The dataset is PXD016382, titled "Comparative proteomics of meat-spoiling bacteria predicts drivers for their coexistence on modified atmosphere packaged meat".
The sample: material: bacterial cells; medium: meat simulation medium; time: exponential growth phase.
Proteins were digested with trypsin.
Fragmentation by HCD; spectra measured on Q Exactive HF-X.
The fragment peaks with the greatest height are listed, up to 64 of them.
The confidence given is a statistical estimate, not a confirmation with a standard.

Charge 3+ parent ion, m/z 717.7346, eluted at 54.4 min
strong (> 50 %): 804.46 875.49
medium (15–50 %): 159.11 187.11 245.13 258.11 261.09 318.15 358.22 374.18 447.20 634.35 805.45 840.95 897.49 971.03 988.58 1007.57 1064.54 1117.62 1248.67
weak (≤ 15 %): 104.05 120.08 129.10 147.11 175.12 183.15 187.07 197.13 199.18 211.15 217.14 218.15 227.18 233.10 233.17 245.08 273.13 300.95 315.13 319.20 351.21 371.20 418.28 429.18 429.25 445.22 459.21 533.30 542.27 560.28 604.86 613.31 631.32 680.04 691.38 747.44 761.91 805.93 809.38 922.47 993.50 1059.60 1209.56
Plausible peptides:
1) LPFIASGEQGPLHLQTSLSR 0.90
Modified residues: none
Formula: C96H155N27O29
Calculated mass: 2150.1484 Da
Share of listed intensity explained: 27%
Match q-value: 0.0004
Neutral mass: 2150.182 Da
Marked peaks: 804.46: y7+ | 840.95: y16++ | 358.22: b3+ | 897.49: y17++ | 245.13: y2-NH3+ | 971.03: y18++ | 211.15: b2+ | 680.04: y19+++ | 183.15: a2+ | 120.08: imm. F | 315.13: internal GEQ | 761.91: y14++ | 175.12: y1+ | 691.38: y6+ | 604.86: y11++